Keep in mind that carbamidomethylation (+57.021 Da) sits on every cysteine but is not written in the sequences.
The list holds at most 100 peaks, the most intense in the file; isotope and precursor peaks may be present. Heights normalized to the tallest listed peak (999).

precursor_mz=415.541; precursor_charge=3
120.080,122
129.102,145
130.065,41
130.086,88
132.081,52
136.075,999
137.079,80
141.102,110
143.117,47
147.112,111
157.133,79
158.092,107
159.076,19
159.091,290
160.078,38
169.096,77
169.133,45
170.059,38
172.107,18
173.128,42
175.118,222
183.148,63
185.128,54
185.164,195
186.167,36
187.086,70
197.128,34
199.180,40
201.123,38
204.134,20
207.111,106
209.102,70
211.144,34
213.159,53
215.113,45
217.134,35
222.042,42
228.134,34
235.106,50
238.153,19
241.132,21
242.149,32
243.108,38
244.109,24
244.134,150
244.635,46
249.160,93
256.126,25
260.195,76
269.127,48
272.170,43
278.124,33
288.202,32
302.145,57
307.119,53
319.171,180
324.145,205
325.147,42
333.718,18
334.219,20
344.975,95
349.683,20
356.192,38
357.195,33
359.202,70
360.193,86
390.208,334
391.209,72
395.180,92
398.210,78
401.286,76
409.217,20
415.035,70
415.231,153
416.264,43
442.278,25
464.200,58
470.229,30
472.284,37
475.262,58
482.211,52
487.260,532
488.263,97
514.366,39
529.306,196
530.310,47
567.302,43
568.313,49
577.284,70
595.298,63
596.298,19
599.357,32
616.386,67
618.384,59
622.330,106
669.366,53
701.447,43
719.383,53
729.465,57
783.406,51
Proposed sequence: WHASLYPASGR
How sure: very strong, 99%
Modifications: none
Chemical formula: C57H81N17O15
Calculated mass: 1243.6098 Da
Share of listed intensity explained: 52%
Bond coverage: 8 of 10
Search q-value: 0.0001
Species: Mus musculus
Neutral mass: 1243.601 Da
Identified fragments:
136.075: immonium Y
137.079: immonium Y M+1
141.102: int. PA-CO
158.092: y1-NH3
159.076: int. AS
159.091: immonium W
169.096: int. PA
173.128: int. SL-CO
175.118: y1
201.123: int. SL
209.102: int. HA
215.113: y2-NH3
244.134: y5²⁺
244.635: y5²⁺ M+1
256.126: int. PAS
302.145: y3-NH3
319.171: y3
324.145: b2
325.147: b2 M+1
390.208: y4
391.209: y4 M+1
395.180: b3
409.217: int. HASL
464.200: b4-H2O
482.211: b4
487.260: y5
488.263: y5 M+1
567.302: a5
577.284: b5-H2O
595.298: b5
596.298: b5 M+1

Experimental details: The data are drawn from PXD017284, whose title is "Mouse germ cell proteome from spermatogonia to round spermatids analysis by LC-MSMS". The biological material was derived from Mus musculus. Conditions of this sample: material: male germ cells; fraction: fraction 5. Protease used: trypsin. Setup: Q Exactive HF, HCD.